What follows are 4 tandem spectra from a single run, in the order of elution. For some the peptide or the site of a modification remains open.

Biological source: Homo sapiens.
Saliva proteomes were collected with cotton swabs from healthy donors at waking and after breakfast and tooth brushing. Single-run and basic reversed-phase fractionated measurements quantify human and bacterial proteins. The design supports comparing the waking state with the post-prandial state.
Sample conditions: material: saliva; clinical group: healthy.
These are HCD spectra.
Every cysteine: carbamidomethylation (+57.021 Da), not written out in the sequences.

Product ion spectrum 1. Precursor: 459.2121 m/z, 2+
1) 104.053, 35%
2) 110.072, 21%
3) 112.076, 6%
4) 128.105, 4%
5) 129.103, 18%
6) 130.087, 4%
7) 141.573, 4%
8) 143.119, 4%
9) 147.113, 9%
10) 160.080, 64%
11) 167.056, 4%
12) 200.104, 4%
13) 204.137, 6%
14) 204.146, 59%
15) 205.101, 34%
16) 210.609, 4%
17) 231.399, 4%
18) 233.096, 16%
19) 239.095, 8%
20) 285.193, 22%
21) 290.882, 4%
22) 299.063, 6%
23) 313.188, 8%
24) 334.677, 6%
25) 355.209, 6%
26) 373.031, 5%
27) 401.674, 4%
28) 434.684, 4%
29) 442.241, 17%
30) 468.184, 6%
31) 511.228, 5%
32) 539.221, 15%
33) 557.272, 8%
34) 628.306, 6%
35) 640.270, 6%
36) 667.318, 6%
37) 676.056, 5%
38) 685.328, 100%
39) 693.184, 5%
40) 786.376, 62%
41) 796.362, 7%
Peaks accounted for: 685.328 is y_7+, 786.376 is y_8+, 104.053 is M immonium, 205.101 is a_2+, 110.072 is H immonium, 129.103 is y_1-H2O+, 442.241 is y_4+, 233.096 is b_2+, 147.113 is y_1+, 557.272 is y_5+, 667.318 is y_7-H2O+, 628.306 is y_6+, 355.209 is y_3+, 130.087 is y_1-NH3+
Proposed peptide: MTGADSHAK
Assignment confidence: 99%
Alternatives: none close
Precursor error: +2.6 ppm; Neutral mass: 916.410 Da

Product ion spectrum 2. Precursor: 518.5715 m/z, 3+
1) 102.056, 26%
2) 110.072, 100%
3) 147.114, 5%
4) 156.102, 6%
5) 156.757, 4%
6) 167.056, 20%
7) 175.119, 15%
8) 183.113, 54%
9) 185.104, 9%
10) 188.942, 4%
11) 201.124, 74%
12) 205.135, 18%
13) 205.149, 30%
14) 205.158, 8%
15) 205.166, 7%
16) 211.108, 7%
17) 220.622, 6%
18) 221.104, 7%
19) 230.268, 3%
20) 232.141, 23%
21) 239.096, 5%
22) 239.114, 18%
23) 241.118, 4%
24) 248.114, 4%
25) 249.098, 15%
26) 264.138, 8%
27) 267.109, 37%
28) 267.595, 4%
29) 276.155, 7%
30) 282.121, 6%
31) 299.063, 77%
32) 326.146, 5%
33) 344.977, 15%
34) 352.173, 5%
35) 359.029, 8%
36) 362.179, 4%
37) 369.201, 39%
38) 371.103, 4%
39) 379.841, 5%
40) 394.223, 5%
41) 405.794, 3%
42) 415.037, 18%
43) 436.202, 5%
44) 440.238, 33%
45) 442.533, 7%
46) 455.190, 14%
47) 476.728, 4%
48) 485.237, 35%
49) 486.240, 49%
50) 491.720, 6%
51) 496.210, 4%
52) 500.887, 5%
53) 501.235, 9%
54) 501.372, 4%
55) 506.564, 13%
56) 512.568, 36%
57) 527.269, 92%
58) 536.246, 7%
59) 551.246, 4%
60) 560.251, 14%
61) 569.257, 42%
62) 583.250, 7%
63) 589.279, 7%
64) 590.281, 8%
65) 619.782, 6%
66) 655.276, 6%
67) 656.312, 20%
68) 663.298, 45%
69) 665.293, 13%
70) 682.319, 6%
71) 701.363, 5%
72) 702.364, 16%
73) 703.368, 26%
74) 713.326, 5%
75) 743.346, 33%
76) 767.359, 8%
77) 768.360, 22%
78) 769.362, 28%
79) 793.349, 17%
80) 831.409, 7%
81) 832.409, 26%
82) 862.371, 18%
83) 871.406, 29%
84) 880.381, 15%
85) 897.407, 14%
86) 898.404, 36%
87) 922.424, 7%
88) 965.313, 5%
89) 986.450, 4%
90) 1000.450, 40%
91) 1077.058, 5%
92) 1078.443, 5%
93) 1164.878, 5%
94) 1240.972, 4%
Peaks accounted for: 110.072 is H immonium, 527.269 is y_5+, 201.124 is a_2+, 663.298 is y_12++, 569.257 is y_10++, 1000.450 is y_9+, 369.201 is y_3+, 267.109 is int. HE, 512.568 is precursor-H2O+++, 440.238 is y_4+, 743.346 is y_7+, 871.406 is y_8+, 102.056 is a_1+, 232.141 is y_2+, 656.312 is y_6+, 239.114 is int. TH, 793.349 is b_7-H2O+, 175.119 is y_1+, 880.381 is b_8-H2O+, 249.098 is int. HE-H2O, 560.251 is y_10-H2O++, 455.190 is int. STHE, 665.293 is b_6-H2O+, 185.104 is y_3++, 264.138 is y_5++, 211.108 is b_2-H2O+, 536.246 is b_5-H2O+, 442.533 is y_12+++, 221.104 is int. TH-H2O, 619.782 is y_11++, 491.720 is y_9-H2O++, 220.622 is y_4++, 326.146 is int. STH, 352.173 is y_3-NH3+, 436.202 is y_8++
Proposed peptide: Q(deam)VSTHEQSESAHGR
Assignment confidence: 98%
Alternatives: none close
Precursor error: +3.9 ppm; Neutral mass: 1552.693 Da

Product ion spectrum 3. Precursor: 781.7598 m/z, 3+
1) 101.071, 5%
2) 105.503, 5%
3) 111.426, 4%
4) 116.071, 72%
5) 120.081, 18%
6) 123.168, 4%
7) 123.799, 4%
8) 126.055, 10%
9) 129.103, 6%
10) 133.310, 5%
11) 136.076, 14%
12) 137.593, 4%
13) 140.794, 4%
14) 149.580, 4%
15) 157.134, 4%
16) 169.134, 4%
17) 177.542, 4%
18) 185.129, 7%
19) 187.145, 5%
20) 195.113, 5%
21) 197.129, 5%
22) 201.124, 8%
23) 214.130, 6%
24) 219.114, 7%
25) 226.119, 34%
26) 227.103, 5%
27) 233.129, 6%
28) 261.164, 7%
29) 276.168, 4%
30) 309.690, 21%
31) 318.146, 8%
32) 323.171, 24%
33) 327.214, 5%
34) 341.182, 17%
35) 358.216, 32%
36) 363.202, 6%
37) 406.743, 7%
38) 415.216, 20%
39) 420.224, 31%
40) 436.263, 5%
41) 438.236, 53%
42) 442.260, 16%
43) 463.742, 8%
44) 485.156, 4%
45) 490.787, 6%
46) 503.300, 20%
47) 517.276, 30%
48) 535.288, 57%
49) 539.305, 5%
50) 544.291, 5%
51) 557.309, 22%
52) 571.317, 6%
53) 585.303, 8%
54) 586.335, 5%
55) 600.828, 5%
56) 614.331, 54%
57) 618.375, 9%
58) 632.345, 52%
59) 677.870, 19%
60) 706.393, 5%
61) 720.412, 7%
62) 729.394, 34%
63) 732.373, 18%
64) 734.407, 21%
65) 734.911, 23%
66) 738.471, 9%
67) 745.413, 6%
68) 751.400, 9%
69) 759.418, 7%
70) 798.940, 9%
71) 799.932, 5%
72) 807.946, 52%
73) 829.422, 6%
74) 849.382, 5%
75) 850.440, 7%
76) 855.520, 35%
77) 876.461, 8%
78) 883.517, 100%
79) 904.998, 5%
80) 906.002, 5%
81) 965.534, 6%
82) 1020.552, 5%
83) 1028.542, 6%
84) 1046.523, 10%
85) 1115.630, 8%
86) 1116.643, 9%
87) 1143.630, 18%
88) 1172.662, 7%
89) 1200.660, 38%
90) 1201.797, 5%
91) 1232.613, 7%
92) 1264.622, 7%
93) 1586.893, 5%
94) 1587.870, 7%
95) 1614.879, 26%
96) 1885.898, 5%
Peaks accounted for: 883.517 is b_9+, 116.071 is y_1+, 535.288 is y_5+, 614.331 is int. PPPPPQ, 438.236 is y_4+, 807.946 is b_16++, 632.345 is y_6+, 1200.660 is b_12+, 855.520 is a_9+, 729.394 is y_7+, 226.119 is y_2-H2O+, 358.216 is b_7++, 420.224 is y_4-H2O+, 517.276 is int. PPPPQ, 1614.879 is b_16+, 323.171 is y_3-H2O+, 734.911 is b_15++ isotope, 557.309 is int. PPPPPA, 734.407 is b_15++, 309.690 is b_6++, 677.870 is b_14++, 120.081 is F immonium, 1143.630 is b_11+, 341.182 is y_3+, 442.260 is b_9++, 136.076 is Y immonium, 798.940 is b_16-H2O++, 618.375 is b_6+, 318.146 is int. PYG, 585.303 is int. PYGPGI, 1115.630 is a_11+, 876.461 is y_8+, 406.743 is b_8++, 261.164 is b_5++, 1172.662 is a_12+, 363.202 is int. PPPA, 490.787 is b_10++, 214.130 is b_2+, 1586.893 is a_16+, 195.113 is int. PP, 227.103 is y_2-NH3+, 327.214 is b_3+, 904.998 is b_18++, 600.828 is b_12++, 101.071 is Q immonium
Proposed peptide: GRIPPPPPAPYGPGIFPPPPPQP
Assignment confidence: 99%
Alternatives: none close
Precursor error: +0.0 ppm; Neutral mass: 2342.258 Da

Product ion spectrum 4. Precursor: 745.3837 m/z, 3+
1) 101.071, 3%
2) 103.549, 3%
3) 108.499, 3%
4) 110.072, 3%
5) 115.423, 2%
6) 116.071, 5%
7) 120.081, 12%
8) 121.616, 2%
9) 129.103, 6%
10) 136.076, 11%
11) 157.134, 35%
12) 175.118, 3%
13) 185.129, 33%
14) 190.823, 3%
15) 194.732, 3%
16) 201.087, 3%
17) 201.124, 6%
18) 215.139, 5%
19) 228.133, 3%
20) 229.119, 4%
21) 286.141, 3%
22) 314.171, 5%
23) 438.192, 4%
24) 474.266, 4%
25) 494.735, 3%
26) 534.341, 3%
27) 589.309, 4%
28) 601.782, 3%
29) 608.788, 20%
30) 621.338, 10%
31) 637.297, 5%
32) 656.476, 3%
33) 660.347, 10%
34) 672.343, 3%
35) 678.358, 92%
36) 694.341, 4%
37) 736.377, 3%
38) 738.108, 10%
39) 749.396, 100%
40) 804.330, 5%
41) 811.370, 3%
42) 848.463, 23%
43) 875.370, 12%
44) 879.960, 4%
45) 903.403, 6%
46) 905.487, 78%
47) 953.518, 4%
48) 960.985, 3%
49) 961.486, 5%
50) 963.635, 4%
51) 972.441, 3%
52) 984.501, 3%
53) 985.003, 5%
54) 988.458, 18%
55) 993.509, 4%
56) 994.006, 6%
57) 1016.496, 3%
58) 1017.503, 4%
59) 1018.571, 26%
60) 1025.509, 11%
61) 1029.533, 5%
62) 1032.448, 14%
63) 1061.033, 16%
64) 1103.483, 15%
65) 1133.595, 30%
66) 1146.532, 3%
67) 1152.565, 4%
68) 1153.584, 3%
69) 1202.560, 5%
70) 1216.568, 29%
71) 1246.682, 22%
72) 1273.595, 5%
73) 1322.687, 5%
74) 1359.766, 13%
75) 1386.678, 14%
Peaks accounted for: 749.396 is y_7+, 678.358 is y_6+, 905.487 is y_9+, 157.134 is a_2+, 185.129 is b_2+, 1133.595 is y_11+, 1216.568 is b_10+, 1018.571 is y_10+, 848.463 is y_8+, 1246.682 is y_12+, 608.788 is b_10++, 988.458 is b_8+, 1061.033 is y_19++, 1386.678 is b_12+, 1359.766 is y_13+, 120.081 is F immonium, 875.370 is b_7+, 136.076 is Y immonium, 1025.509 is y_18++, 621.338 is y_5+, 660.347 is y_6-H2O+, 994.006 is y_18-CH4SO++ isotope, 201.124 is int. ID-CO, 961.486 is y_17++ isotope, 314.171 is b_3+, 993.509 is y_18-CH4SO++, 229.119 is int. ID, 1152.565 is b_10-CH4SO+, 474.266 is y_4+, 438.192 is b_7++, 110.072 is H immonium, 960.985 is y_17++, 286.141 is int. DIG, 1016.496 is y_18-H2O++, 811.370 is b_7-CH4SO+, 494.735 is b_8++, 201.087 is int. AE, 228.133 is int. GVA
Proposed peptide: IAEYM(ox)NHLIDIGVAGFRIDA
Assignment confidence: 50%
Alternatives: IAEYM(ox)NHLIDIGVAGFRLDA (50%)
Mass alone cannot separate the I and L versions.
Neutral mass: 2233.129 Da